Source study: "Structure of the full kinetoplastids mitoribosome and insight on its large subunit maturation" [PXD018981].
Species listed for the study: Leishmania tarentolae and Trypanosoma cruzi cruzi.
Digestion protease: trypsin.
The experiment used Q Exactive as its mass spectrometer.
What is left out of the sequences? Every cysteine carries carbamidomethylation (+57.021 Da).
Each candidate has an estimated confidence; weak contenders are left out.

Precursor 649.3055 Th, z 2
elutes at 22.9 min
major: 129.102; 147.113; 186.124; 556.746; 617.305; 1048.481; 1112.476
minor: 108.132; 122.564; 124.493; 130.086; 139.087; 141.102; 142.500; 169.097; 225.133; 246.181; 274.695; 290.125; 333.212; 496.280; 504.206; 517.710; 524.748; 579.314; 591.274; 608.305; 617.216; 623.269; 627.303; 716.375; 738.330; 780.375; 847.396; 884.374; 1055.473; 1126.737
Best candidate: GKGGSMHM(ox)YSVK [good]; else GKGGSM(ox)HMYSVK [speculative]
The site of the modification is ambiguous.
Modifications: oxidation on M8
Molecular formula: C54H88N16O17S2
Calculated mass: 1296.5955 Da
Backbone bonds with an ion: 7 of 11
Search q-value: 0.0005
Measured neutral mass: 1296.596 Da
Stretches of unproven order: G1-K2, G4-M6, H7-M8
Assigned peaks for the leading candidate: 129.10 -> y1-H2O, 130.09 -> y1-NH3, 147.11 -> y1, 169.10 -> b2-NH3, 186.12 -> b2, 225.13 -> b3-H2O, 246.18 -> y2, 333.21 -> y3, 496.28 -> y4, 517.71 -> b10-H2O++, 524.75 -> y10-CH4SO++, 556.75 -> y10++, 579.31 -> y5-CH4SO, 617.31 -> prec-CH4SO++, 716.38 -> y6-CH4SO, 738.33 -> b8-CH4SO, 780.38 -> y6, 1048.48 -> y10-CH4SO, 1055.47 -> y9, 1112.48 -> y10